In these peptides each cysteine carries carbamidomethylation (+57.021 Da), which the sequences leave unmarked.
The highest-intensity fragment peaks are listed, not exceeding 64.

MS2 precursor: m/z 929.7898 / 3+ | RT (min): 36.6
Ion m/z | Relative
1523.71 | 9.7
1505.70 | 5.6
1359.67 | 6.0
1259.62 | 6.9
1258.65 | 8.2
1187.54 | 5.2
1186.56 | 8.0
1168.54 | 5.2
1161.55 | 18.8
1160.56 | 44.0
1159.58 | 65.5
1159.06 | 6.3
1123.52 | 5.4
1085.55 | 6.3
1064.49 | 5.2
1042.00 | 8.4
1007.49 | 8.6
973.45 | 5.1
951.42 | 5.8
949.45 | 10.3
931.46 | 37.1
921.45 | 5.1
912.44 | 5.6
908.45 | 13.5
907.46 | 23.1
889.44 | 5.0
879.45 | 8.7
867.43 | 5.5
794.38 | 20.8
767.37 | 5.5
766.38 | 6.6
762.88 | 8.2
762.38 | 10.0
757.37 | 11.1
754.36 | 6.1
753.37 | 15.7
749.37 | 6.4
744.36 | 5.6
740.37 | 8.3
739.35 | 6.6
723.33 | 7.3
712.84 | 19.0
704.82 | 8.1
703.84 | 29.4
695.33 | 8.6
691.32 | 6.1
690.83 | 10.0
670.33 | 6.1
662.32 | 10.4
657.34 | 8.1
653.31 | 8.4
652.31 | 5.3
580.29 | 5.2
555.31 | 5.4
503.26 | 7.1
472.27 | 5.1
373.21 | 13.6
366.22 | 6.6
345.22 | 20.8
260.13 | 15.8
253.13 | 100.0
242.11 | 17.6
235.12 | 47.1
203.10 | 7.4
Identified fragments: none
Interpretation: no confident match

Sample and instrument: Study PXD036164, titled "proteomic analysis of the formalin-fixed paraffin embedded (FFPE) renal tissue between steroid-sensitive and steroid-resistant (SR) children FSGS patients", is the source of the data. Sample organism: Homo sapiens. The sample: material: kidney biopsy, formalin-fixed paraffin-embedded; clinical group: focal segmental glomerulosclerosis (children). Digestion enzyme: trypsin. Data were collected with HCD fragmentation on Q Exactive HF.